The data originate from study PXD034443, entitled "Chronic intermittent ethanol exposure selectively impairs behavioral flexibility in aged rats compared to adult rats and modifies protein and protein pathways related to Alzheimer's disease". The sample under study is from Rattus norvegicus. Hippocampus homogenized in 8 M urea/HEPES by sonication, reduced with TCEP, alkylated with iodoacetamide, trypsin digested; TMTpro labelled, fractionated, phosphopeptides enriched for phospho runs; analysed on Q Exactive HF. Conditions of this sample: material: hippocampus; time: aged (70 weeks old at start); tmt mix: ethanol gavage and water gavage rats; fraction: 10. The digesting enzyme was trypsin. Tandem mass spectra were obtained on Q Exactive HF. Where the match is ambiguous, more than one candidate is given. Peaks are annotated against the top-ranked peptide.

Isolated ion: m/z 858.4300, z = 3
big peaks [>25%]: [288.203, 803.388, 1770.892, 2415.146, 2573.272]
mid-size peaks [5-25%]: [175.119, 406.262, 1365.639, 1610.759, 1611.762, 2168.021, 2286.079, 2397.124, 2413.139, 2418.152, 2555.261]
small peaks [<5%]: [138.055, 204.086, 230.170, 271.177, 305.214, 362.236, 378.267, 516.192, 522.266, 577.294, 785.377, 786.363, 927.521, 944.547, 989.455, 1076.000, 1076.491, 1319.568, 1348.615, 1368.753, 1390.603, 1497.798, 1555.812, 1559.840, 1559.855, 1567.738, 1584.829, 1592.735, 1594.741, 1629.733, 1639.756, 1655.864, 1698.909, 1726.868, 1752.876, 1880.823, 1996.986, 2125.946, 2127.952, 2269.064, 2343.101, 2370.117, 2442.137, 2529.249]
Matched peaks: 175.119 = y1 | 271.177 = y2-NH3 | 288.203 = y2 | 305.214 = tag ion | 378.267 = a1 | 406.262 = b1 | 516.192 = internal PESSD | 577.294 = y5 | 785.377 = y7-H2O | 786.363 = y7-NH3 | 803.388 = y7 | 927.521 = b6-NH3 | 944.547 = b6 | 989.455 = y9 | 1076.000 = y21-NH3++ | 1076.491 = y10 | 1319.568 = y12 | 1368.753 = b11 | 1390.603 = y13 | 1497.798 = b12 | 1584.829 = b13 | 1629.733 = y16 | 1655.864 = b14 | 1752.876 = b15-H2O | 1770.892 = b15 | 1996.986 = b17 | 2168.021 = y21 | 2269.064 = b20-NH3 | 2286.079 = b20 | 2573.272 = p
Best candidate: [+304.2071]-TPPSTRPAAANESADPESSDLR
Estimated probability: 99%
Mods: a TMTpro tag on the N-terminus
Formula: C100[13C]7H174N30[15N]2O41
Precursor error: -0.3 ppm
Share of listed intensity explained: 65%
Cleavages seen: 12 of 21
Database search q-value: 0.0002
Measured neutral mass: 2572.268 Da
Order not shown by the fragments: P2-R6, P7-A9, P16-E17, S18-D20